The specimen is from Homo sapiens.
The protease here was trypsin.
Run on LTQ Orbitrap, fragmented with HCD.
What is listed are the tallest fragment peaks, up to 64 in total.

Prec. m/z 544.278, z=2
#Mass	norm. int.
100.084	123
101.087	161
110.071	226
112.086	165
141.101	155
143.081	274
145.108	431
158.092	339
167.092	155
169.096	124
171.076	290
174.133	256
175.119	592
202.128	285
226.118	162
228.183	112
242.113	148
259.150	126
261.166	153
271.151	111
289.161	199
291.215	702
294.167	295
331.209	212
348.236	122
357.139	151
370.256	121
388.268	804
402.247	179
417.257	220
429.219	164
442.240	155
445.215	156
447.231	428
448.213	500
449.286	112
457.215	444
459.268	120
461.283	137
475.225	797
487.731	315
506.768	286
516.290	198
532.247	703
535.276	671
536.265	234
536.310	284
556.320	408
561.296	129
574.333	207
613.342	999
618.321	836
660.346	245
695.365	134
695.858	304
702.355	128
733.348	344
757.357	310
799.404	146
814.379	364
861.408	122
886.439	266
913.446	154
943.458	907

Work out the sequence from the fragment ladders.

Precursor m/z 544.278, charge 2+, neutral mass 1086.541 Da.

y ladder, starting at 19.018 for water plus a proton, read from the C-terminus:
y1 175.119: +156.101 = R
y ion 331.209: +156.090 = possibly R, or G + V
y ion 459.268: +128.059 = Q
y ion 556.320: +97.052 = P
y ion 613.342: +57.022 = G
y ion 799.404: +186.062 = E(+57.02)
y ion 886.439: +87.035 = S
Between the last y ion and the whole peptide (MH+): 201.11 = G with the terminal +144.10

b ions read from the N-terminal end; the starting point is a proton (1.007):
b1 202.128: +201.121 = G with the terminal +144.10
b2 289.161: +87.033 = S
b3 475.225: +186.064 = E(+57.02)
b4 532.247: +57.022 = G
b6 757.357: +225.110 = possibly P + Q
b7 814.379: +57.022 = G
b8 913.446: +99.067 = V
From the final b ion to the full peptide (MH+, water subtracted): 156.09 = R

The peptide that matches is (+144.10)-GSE(+57.02)GPQGVR, with a calculated mass of 1086.554 Da.

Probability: 90%
Annotation: 175.119 y1, 331.209 y3, 459.268 y4, 556.320 y5, 613.342 y6, 799.404 y7, 886.439 y8, 202.128 b1, 289.161 b2, 475.225 b3, 532.247 b4, 757.357 b6, 814.379 b7, 913.446 b8, 158.092 y1-NH3, 442.240 y4-NH3, 271.151 b2-H2O, 457.215 b3-H2O, 174.133 a1, 261.166 a2, 447.231 a3, 535.276 precursor-H2O^2, 226.118 internal PQ, 112.086 R-NH3 immonium, 145.108 tag ion